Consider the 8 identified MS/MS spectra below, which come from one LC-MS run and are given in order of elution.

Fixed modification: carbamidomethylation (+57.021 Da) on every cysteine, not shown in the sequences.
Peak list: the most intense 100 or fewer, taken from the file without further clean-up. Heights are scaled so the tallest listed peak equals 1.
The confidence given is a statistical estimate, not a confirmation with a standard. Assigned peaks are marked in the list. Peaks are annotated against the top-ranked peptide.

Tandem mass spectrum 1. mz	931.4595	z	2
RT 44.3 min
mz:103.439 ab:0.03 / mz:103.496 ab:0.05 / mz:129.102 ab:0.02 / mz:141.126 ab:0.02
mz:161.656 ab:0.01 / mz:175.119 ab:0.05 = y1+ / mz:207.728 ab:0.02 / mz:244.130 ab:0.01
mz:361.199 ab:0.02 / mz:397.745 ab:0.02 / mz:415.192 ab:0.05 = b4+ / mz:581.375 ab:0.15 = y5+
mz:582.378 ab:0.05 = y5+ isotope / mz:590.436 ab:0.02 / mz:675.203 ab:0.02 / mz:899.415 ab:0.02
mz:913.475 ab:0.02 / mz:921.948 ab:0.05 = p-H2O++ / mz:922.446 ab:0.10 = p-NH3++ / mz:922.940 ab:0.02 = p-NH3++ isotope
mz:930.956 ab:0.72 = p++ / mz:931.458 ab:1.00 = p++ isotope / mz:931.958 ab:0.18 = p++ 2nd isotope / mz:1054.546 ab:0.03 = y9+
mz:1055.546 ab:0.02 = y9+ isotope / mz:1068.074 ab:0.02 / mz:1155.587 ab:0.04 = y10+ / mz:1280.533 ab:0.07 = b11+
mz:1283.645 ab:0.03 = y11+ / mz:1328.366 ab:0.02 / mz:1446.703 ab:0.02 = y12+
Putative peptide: KGNDYQTSQEEPPLVR via the M+1 peak
Reliability: 90%
Mods: none
Calculated mass: 1859.9014 Da
Backbone bonds with an ion: 6 of 15

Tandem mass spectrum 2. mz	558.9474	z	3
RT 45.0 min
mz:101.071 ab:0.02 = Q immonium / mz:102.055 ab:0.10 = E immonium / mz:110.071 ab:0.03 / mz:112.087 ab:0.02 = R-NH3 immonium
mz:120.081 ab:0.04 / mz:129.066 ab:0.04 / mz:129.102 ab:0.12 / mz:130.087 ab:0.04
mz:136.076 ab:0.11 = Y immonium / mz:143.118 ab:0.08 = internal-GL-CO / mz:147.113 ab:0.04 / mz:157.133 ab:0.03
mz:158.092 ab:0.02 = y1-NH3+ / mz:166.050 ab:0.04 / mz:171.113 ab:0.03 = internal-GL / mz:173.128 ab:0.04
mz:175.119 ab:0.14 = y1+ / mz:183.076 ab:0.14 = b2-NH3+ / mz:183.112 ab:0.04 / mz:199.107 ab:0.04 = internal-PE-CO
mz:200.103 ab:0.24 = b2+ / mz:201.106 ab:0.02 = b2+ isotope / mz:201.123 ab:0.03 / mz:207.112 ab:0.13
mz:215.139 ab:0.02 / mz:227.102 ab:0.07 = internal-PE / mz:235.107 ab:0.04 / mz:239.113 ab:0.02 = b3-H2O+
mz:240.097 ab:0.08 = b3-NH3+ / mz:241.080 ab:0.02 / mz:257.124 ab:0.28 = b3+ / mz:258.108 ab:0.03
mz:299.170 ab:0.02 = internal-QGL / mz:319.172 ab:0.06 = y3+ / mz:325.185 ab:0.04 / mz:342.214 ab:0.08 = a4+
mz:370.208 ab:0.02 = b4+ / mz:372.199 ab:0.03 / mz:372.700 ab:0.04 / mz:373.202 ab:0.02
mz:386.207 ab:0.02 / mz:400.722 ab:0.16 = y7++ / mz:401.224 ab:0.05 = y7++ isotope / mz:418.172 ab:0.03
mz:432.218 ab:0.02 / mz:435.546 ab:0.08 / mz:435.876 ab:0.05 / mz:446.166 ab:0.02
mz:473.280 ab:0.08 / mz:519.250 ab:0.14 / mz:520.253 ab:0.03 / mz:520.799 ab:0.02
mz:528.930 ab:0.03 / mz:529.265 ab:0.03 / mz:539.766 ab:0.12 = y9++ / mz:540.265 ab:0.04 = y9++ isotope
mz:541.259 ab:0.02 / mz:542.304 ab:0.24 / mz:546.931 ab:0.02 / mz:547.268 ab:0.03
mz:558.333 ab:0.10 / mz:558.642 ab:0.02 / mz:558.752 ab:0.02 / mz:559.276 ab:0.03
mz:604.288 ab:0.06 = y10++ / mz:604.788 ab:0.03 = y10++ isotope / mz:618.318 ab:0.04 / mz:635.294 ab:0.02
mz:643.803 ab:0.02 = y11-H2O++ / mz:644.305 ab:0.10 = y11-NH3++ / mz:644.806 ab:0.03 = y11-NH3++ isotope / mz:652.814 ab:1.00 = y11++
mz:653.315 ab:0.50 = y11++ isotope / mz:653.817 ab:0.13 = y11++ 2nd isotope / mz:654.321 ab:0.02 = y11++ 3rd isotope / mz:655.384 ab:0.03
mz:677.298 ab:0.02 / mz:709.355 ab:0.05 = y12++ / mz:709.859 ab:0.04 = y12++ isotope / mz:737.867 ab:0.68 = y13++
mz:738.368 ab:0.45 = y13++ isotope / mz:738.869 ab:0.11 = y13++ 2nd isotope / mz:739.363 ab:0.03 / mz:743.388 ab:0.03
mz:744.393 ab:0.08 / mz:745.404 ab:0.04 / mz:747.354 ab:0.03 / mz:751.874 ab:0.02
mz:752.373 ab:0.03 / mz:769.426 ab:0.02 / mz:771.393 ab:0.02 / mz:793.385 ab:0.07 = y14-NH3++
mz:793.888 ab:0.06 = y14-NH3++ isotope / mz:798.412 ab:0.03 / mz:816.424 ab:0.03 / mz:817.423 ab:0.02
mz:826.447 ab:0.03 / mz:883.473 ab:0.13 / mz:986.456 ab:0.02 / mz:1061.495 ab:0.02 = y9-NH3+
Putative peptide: AQGLPEYDRPVEGSR via the M+1 peak
Reliability: 99%
Mods: none
Calculated mass: 1672.8169 Da
Backbone bonds with an ion: 8 of 14
From protein: ABC transporter domain-containing protein (AXG93_763s1240, A0A176WPQ0)

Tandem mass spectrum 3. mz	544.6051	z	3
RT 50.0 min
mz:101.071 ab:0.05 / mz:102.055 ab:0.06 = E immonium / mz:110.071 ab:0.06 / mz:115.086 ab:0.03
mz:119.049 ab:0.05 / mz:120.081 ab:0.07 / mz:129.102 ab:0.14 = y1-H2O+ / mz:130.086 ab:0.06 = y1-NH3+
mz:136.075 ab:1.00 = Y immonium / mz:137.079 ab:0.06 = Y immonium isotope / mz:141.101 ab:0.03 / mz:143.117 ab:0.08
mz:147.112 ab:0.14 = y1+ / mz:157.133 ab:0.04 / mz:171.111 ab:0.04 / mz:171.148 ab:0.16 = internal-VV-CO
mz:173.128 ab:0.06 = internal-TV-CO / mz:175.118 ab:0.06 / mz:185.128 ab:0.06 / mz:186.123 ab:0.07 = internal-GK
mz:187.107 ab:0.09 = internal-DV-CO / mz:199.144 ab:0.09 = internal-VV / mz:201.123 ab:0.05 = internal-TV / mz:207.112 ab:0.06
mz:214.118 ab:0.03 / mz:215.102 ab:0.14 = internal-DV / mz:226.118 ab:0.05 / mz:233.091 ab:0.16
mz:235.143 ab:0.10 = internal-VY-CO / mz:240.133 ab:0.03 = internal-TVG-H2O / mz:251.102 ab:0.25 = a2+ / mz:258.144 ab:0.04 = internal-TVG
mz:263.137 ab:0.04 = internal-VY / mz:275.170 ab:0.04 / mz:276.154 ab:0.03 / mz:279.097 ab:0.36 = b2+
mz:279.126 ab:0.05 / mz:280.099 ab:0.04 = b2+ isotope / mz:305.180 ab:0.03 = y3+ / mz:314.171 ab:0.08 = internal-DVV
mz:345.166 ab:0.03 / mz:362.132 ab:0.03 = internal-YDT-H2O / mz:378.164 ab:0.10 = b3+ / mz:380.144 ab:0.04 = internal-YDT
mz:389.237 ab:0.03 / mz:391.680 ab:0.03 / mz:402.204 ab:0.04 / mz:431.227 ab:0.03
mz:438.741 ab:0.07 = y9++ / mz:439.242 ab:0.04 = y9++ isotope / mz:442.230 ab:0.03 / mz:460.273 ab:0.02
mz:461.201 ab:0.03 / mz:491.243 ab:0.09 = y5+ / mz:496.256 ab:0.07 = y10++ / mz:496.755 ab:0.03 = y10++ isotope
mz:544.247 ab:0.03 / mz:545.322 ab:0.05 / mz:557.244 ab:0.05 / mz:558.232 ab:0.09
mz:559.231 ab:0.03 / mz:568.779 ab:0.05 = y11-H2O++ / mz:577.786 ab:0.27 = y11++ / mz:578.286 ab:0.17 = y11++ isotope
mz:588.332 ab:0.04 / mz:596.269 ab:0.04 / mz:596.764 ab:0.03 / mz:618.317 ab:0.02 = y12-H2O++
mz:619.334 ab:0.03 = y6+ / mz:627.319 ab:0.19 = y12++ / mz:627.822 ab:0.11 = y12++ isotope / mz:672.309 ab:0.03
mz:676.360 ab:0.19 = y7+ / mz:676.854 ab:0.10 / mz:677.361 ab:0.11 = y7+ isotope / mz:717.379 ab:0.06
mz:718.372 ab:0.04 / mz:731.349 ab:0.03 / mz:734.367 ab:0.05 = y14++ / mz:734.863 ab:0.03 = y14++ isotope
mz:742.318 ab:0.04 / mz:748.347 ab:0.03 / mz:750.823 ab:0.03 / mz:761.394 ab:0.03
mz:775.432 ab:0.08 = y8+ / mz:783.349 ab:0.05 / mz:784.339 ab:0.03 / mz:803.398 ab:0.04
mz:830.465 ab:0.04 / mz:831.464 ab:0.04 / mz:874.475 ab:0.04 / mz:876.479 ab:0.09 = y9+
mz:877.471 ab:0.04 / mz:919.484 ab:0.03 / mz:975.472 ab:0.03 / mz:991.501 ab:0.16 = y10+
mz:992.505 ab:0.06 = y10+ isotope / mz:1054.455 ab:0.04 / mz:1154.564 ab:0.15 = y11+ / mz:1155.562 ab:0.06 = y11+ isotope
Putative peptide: YDVVYDTVGKGEGTK via the M+1 peak
Reliability: 99%
Mods: none
Calculated mass: 1629.7886 Da
Backbone bonds with an ion: 12 of 14
From protein: Enoyl reductase (ER) domain-containing protein (AXG93_4620s1650, A0A176VX20)

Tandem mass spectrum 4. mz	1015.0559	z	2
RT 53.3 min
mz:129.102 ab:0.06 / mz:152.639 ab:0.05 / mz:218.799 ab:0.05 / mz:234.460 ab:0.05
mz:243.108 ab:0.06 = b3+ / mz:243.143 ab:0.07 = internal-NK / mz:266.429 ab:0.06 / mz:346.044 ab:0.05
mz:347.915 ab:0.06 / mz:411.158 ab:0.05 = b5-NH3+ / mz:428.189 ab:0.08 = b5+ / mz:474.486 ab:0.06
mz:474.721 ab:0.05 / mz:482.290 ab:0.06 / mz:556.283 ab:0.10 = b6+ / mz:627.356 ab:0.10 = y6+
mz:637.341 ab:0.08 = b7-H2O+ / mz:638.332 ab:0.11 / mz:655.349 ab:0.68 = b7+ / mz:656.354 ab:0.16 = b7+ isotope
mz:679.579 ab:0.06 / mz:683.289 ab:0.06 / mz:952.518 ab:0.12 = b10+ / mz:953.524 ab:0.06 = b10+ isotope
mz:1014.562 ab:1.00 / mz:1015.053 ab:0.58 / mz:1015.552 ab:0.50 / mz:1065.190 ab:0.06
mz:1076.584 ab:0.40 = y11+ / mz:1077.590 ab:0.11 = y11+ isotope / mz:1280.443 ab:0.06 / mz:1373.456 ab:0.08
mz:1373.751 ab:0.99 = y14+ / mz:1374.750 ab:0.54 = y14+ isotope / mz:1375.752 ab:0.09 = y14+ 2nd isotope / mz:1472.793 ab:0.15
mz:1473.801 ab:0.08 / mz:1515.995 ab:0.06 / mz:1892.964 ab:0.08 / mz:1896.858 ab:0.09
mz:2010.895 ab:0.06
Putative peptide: GNAANKVPTVPTGPPPGQVAR via the M+1 peak
Reliability: 90%
Mods: none
Calculated mass: 2027.0912 Da
Backbone bonds with an ion: 6 of 20

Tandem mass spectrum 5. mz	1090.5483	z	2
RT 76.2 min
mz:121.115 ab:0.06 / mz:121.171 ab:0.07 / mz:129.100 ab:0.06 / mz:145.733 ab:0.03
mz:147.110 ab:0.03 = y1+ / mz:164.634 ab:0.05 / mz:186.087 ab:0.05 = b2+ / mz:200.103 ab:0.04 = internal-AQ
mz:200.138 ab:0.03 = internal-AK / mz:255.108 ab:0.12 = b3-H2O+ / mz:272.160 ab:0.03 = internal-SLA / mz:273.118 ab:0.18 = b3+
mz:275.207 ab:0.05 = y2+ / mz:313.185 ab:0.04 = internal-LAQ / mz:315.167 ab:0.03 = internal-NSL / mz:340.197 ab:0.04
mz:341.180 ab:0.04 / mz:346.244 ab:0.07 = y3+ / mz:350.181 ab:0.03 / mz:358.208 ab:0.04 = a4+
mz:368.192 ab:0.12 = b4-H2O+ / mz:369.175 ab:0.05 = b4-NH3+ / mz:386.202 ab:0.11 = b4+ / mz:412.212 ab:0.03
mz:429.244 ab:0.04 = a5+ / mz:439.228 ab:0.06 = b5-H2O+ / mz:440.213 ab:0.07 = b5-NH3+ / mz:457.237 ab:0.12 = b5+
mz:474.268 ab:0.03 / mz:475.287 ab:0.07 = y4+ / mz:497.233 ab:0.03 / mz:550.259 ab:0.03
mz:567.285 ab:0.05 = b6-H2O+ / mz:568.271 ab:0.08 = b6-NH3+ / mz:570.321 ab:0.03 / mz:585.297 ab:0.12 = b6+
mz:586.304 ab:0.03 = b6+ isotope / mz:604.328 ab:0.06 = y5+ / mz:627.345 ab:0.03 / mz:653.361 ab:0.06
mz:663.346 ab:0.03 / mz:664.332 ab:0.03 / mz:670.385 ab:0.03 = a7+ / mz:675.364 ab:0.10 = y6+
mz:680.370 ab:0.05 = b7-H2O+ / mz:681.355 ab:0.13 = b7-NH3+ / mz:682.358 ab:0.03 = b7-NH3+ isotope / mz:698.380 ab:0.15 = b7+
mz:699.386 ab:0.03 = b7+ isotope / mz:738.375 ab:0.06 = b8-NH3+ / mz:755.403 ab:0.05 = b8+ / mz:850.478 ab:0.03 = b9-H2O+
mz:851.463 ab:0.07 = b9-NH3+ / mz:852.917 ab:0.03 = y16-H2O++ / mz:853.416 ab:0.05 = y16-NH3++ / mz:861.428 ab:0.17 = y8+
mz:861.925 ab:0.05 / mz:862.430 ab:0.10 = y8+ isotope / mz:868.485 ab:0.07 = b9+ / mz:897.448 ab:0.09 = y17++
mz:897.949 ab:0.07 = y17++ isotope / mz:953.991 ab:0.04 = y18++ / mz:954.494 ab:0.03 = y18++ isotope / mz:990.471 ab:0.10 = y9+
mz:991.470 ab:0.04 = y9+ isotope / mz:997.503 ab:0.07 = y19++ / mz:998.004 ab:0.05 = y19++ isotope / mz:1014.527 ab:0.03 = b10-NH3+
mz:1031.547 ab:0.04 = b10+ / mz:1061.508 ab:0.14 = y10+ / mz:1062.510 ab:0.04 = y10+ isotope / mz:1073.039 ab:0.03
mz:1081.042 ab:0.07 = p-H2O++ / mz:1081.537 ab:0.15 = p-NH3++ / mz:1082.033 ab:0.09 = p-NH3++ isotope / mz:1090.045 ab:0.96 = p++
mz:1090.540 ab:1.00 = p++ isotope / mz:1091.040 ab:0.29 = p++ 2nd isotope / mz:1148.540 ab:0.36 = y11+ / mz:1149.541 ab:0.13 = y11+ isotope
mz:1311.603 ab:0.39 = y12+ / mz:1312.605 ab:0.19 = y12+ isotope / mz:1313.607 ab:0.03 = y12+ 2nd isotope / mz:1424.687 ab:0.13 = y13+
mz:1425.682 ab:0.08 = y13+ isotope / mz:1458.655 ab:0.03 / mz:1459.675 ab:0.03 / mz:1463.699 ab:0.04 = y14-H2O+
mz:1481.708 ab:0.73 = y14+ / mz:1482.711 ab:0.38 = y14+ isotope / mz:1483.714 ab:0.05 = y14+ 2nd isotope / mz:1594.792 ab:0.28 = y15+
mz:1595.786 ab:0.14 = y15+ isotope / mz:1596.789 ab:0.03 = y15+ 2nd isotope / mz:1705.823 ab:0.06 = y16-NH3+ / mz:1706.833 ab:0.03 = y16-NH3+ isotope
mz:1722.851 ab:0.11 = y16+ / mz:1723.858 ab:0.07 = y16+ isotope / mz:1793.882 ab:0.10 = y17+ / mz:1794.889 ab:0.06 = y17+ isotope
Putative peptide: ANSLAQLGLYSAEGEAEEAKK via the M+1 peak
Reliability: 99%
Mods: none
Calculated mass: 2178.0804 Da
Backbone bonds with an ion: 18 of 20

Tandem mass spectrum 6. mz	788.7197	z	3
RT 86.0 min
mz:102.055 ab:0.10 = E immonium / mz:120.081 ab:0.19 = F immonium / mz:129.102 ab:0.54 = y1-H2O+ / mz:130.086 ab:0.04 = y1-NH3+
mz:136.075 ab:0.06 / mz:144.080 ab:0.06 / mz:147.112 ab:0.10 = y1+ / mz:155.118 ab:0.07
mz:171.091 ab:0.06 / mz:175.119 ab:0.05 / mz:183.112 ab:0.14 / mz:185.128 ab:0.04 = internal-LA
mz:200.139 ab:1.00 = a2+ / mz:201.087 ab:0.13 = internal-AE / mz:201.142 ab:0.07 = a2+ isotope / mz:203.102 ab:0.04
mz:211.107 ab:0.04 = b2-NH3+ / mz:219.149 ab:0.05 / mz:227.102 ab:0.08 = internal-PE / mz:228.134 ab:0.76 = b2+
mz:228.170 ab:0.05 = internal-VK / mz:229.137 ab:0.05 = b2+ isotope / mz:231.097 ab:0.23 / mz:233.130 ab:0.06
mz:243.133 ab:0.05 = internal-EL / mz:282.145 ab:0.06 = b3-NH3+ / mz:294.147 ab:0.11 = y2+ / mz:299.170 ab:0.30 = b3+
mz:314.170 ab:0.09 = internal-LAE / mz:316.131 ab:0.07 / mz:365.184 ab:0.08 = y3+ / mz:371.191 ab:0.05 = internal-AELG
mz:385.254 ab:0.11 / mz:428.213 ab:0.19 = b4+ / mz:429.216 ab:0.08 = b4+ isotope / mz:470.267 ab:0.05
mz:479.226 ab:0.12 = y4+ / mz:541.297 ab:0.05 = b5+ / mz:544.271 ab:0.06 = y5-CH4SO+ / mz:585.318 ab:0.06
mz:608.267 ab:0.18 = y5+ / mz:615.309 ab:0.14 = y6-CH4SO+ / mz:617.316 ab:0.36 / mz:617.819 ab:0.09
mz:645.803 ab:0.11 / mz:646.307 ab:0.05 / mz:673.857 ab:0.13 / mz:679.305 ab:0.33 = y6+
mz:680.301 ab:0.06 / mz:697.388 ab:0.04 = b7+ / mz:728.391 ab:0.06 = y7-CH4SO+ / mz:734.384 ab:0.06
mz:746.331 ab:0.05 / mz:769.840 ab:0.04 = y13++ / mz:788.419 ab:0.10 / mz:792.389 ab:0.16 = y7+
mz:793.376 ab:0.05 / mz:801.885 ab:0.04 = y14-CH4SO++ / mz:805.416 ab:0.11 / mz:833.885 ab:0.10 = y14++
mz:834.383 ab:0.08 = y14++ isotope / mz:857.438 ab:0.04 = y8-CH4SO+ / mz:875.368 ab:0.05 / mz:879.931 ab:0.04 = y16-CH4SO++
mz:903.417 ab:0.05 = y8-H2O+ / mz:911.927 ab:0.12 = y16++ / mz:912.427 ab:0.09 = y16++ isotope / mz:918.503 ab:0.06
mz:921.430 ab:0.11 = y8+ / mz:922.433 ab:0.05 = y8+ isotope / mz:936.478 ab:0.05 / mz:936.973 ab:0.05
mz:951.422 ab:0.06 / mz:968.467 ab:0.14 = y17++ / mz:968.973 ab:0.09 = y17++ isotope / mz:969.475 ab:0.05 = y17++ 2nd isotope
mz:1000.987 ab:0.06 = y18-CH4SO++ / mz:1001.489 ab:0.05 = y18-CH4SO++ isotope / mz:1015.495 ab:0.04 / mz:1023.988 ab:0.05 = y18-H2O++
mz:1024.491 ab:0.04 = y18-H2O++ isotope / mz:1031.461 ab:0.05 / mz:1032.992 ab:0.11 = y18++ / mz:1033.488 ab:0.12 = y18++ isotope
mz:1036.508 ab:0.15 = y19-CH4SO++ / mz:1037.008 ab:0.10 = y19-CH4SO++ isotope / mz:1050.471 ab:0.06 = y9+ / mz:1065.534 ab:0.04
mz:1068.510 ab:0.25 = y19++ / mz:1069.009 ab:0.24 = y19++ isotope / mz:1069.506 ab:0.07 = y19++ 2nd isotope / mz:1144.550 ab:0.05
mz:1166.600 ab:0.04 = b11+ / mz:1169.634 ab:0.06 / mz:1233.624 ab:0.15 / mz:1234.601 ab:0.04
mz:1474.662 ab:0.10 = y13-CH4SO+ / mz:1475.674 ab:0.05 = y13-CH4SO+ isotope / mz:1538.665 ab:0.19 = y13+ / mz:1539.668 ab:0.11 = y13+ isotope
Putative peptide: NLAELGVKPEDFEELAENAM[Oxidation]K via the M+1 peak
Reliability: 99%
Mods: oxidation on M20
Calculated mass: 2362.1362 Da
Backbone bonds with an ion: 16 of 20
From protein: Alcohol dehydrogenase 4 (Mp_4g17380, A0AAF6BAU6)

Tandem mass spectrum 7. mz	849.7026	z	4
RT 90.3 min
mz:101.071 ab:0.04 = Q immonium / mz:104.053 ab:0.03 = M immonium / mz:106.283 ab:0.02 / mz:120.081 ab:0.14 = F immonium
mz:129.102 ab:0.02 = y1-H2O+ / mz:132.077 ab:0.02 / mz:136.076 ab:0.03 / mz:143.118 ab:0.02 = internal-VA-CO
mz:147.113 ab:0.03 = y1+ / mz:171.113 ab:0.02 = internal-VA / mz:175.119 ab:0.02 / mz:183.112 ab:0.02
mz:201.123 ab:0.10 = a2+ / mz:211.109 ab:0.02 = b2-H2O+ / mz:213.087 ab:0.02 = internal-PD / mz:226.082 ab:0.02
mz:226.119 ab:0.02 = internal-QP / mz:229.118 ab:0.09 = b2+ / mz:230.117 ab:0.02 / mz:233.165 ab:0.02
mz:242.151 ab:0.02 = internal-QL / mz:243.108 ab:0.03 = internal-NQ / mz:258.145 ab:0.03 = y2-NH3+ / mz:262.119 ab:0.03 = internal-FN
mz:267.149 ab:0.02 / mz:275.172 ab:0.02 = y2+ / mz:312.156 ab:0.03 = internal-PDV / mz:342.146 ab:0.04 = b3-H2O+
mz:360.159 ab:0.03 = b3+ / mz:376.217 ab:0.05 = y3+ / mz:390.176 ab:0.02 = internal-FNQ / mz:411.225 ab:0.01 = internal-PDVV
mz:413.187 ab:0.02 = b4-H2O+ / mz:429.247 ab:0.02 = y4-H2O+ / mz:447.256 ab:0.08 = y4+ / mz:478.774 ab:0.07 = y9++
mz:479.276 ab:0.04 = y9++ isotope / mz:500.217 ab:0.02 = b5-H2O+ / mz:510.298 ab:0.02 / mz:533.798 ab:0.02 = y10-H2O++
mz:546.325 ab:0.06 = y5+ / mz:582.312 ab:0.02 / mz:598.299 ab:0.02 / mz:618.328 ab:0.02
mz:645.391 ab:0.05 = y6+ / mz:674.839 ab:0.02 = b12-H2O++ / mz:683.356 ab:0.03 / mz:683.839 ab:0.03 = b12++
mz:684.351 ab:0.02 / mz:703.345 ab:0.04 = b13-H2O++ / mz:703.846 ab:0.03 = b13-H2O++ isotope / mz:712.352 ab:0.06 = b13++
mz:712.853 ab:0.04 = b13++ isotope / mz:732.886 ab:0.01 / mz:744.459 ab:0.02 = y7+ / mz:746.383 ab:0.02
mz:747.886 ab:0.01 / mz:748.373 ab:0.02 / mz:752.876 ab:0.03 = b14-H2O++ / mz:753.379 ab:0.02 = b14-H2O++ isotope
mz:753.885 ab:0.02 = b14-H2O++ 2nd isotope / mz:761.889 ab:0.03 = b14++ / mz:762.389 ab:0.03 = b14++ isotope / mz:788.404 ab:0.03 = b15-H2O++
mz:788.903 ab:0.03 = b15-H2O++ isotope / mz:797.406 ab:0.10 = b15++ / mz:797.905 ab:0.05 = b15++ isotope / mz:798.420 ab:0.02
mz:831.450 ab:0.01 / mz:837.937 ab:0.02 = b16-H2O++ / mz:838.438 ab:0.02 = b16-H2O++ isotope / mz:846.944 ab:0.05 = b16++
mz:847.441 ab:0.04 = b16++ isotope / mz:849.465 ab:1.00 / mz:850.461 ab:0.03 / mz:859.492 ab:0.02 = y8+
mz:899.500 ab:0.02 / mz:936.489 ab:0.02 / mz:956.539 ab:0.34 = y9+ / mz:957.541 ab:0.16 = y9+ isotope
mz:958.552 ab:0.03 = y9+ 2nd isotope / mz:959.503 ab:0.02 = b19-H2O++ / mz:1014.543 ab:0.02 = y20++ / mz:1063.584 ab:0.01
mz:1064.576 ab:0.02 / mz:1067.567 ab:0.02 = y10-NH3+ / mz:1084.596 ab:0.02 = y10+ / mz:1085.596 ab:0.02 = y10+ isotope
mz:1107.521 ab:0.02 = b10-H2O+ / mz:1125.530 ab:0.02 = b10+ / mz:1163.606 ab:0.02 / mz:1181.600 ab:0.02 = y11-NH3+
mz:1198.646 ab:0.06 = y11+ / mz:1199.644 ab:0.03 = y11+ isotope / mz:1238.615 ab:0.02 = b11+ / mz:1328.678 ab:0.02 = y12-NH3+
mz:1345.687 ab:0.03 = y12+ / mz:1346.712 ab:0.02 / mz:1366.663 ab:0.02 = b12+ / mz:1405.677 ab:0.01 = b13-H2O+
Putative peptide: EVMASPRPEQLQGVAVVSGLFNQPDVVVATQK via the M+2 peak
Reliability: 99%
Mods: none
Calculated mass: 3392.7762 Da
Backbone bonds with an ion: 21 of 31

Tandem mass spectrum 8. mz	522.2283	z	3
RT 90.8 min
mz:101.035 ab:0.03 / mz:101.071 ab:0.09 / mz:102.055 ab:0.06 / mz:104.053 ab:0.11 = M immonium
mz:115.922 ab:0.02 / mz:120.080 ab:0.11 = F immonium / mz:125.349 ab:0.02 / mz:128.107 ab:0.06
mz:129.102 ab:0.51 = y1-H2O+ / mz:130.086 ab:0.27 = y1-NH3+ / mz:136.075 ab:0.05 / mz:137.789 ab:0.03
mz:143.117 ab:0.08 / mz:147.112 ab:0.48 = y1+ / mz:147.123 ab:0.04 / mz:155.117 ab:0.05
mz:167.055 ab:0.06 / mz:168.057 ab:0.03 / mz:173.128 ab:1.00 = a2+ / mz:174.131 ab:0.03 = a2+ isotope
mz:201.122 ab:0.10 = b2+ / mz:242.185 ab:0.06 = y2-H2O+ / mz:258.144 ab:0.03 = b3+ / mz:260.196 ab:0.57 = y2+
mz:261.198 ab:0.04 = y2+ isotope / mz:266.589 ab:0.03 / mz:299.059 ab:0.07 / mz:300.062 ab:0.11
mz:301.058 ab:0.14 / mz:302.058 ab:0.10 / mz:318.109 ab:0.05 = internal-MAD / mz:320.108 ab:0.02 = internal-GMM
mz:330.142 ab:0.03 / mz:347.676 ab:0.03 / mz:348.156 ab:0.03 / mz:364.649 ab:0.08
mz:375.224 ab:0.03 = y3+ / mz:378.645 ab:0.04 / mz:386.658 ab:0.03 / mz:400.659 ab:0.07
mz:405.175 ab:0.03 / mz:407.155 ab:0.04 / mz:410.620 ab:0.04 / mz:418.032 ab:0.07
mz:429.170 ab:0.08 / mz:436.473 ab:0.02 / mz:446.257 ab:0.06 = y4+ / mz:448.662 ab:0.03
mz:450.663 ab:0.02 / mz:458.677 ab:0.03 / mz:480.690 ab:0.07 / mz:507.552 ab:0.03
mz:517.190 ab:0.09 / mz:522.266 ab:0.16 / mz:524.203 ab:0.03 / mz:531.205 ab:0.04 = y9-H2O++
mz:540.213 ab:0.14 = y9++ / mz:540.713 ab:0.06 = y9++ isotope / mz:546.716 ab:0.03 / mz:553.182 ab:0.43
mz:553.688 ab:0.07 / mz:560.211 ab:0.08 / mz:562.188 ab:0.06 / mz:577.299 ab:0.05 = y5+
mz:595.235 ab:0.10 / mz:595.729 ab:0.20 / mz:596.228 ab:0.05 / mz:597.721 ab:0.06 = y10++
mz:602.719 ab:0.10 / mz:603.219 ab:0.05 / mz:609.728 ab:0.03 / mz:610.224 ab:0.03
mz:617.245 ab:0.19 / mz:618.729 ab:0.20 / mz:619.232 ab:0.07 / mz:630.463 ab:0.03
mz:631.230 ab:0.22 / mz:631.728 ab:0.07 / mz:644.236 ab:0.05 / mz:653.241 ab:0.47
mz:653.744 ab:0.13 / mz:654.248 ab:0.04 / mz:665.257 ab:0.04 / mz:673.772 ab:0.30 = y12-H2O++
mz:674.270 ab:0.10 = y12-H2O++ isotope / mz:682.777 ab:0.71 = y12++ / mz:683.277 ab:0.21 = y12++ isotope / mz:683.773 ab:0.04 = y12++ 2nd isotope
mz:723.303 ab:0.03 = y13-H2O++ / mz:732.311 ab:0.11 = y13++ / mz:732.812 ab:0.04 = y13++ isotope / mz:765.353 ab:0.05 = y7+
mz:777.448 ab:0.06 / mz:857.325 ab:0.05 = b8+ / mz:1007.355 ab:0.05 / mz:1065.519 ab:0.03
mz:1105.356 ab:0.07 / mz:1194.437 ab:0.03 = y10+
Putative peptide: TVGLDFEGMMADIK + a calcium ion in place of two protons (+37.947 Da) (site open)
Reliability: 90%

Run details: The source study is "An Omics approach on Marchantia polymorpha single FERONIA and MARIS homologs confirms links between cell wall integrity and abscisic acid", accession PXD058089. This sample is of Marchantia polymorpha origin. Recorded for this sample: run type: fraction series; material: thallus with rhizoids; pooled conditions: Tak-1, Tak-2, Mpfer-1, Mpmri-1; extract: strong cation exchange fractionation; fraction: SCX fraction 7. The digestion used trypsin. How were the spectra acquired? On Q Exactive Plus, using HCD.